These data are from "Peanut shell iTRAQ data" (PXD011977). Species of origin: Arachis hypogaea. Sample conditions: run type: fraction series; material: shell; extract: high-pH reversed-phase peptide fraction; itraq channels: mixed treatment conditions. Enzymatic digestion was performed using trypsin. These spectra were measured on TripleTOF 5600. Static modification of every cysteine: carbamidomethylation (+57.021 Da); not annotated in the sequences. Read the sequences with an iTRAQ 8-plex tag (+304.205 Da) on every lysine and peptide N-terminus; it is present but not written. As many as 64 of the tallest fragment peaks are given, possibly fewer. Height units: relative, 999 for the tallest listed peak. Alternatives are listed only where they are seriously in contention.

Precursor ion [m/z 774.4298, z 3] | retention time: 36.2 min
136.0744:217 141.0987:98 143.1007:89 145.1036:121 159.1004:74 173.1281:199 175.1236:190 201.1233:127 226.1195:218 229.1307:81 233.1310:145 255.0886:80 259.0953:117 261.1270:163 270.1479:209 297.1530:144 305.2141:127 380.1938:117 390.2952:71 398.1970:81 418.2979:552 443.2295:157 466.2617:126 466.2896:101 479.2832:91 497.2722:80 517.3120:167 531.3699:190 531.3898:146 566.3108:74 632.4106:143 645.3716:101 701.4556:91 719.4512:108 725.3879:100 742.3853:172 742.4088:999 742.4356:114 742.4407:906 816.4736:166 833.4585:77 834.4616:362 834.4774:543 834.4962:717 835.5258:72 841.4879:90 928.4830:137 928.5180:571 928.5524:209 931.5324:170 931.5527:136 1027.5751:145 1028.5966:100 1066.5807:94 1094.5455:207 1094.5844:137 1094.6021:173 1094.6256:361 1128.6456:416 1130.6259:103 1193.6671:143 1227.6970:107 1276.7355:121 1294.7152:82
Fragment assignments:
| m/z | ion |
|---|---|
| 517.3120 | y5 |
| 645.3716 | y6 |
| 742.4088 | y7 |
| 841.4879 | y8 |
| 928.5180 | y9 |
| 1027.5751 | y10 |
| 1128.6456 | y11 |
| 1227.6970 | y12 |
| 418.2979 | b1 |
| 531.3898 | b2 |
| 719.4512 | b4 |
| 834.4962 | b5 |
| 931.5324 | b6 |
| 1094.6021 | b7 |
| 1193.6671 | b8 |
| 1294.7152 | b9 |
| 229.1307 | y2-NH3 |
| 725.3879 | y7-NH3 |
| 701.4556 | b4-H2O |
| 816.4736 | b5-H2O |
| 390.2952 | a1 |
| 173.1281 | int(VT-CO) |
| 201.1233 | int(VT) |
| 226.1195 | int(PQ) |
| 297.1530 | int(PQA) |
| 497.2722 | int(PQATV) |
| 136.0744 | imm Y |
| 305.2141 | whole tag |
Best match: IITSDPYVTVSVPQATVAR
Est. probability: 0.99
PTMs: only the fixed ones
Formula: C97[13C]7H173N26[15N]O32
Calculated mass: 2320.2945 Da
Precursor mass error: -11.6 ppm
Share of listed intensity explained: 50%
Protein match: Phospholipase D (Ahy_Scaffold1g107167, A0A444WUT3)
Residues the ladder does not order: T3-S4, A15-R19